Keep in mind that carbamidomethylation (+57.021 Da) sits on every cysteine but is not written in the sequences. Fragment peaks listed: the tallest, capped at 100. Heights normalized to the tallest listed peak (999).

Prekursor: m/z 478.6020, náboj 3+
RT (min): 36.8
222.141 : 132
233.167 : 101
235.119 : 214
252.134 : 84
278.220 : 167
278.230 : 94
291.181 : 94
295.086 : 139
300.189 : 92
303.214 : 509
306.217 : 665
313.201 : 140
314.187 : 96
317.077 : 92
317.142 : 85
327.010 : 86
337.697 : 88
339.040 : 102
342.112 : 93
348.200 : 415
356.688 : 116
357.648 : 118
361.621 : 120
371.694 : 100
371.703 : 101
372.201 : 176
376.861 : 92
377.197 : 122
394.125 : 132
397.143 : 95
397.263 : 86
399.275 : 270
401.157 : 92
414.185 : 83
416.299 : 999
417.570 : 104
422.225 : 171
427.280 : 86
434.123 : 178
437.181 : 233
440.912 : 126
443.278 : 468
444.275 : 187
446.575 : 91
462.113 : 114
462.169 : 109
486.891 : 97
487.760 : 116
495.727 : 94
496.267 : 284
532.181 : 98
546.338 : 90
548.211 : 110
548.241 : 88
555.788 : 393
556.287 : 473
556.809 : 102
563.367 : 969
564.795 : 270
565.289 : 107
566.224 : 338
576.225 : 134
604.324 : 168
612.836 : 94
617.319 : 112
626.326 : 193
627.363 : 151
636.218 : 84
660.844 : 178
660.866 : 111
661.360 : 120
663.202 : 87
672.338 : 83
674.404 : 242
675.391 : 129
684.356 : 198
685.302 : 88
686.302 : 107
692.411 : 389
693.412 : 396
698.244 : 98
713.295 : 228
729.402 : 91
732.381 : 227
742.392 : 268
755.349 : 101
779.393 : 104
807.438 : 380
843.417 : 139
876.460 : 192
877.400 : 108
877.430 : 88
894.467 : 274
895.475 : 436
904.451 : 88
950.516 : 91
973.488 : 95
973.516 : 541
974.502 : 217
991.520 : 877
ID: no reliable match
Precursor neutral mass: 1432.784 Da

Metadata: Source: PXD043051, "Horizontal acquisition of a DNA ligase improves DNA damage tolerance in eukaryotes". Source species: Adineta vaga. Conditions of this sample: material: whole animal soluble protein extract. Digestion protease: trypsin. Acquisition was done on timsTOF Pro.